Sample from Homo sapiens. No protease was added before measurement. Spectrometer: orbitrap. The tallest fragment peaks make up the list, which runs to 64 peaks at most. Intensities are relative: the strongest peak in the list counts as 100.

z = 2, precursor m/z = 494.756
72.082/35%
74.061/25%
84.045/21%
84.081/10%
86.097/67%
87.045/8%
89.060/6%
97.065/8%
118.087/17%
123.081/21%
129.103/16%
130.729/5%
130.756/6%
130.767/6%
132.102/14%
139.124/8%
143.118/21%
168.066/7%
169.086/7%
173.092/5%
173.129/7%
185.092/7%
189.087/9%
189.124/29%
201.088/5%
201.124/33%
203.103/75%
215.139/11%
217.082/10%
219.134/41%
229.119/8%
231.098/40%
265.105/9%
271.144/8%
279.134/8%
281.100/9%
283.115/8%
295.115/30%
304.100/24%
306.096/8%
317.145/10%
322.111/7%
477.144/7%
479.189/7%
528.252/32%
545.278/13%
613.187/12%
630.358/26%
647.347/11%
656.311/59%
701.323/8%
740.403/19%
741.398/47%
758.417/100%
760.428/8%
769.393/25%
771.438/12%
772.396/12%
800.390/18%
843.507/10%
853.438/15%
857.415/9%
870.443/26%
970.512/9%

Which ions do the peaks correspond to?
132.102 = y1, 189.124 = y2, 630.358 = y6, 758.417 = y7, 231.098 = b2, 701.323 = b6, 800.390 = b7, 857.415 = b8, 740.403 = y7-H2O, 74.061 = a1, 203.103 = a2, 772.396 = a7, 72.082 = immonium V, 84.045 = immonium E-H2O, 86.097 = immonium L/I

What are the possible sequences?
{"TEQERGVGI": "99%"}

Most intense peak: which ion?
m/z 758.417 is y7: the last 7 residues (QERGVGI), charge 1+.

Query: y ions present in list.
y1, y2, y6 and y7.